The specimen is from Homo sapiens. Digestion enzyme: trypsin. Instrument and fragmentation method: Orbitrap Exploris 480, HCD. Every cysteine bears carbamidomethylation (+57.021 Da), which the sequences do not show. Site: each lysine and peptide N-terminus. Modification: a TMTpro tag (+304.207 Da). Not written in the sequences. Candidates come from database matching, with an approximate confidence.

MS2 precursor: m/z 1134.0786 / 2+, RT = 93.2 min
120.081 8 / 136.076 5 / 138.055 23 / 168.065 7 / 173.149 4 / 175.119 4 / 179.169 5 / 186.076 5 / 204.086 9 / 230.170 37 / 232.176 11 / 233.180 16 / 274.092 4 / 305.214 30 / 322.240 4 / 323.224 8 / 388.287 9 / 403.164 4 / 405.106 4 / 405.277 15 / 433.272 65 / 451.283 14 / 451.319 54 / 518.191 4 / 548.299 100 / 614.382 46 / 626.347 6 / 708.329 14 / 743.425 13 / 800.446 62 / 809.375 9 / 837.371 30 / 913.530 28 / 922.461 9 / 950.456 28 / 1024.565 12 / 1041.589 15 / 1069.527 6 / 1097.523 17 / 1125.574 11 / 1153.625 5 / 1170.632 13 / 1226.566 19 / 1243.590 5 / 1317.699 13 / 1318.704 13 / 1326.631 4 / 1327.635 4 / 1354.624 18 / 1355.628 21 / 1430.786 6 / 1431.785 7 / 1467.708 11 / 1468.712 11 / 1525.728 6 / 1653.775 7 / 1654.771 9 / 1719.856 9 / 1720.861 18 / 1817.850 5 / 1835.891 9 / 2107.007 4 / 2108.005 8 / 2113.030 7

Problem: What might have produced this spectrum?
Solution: QN[+0.9840]CELFEQLGEYK
Posterior probability: 99%

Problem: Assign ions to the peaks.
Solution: 120.081 is immonium F | 136.076 is immonium Y | 305.214 is cleaved tag | 403.164 is int. CEL | 405.106 is int. N[+0.9840]CE | 405.277 is a1 | 433.272 is b1 | 451.319 is y1 | 518.191 is int. N[+0.9840]CEL | 548.299 is b2 | 614.382 is y2 | 708.329 is b3 | 743.425 is y3 | 800.446 is y4 | 809.375 is a4 | 837.371 is b4 | 913.530 is y5 | 922.461 is a5 | 950.456 is b5 | 1024.565 is y6-17 | 1041.589 is y6 | 1069.527 is a6 | 1097.523 is b6 | 1125.574 is precursor-17^2 | 1170.632 is y7 | 1226.566 is b7 | 1317.699 is y8 | 1318.704 is y8+i | 1326.631 is a8 | 1327.635 is a8+i | 1354.624 is b8 | 1355.628 is b8+i | 1430.786 is y9 | 1431.785 is y9+i | 1467.708 is b9 | 1468.712 is b9+i | 1653.775 is b11 | 1654.771 is b11+i | 1719.856 is y11 | 1720.861 is y11+i | 1817.850 is y12-17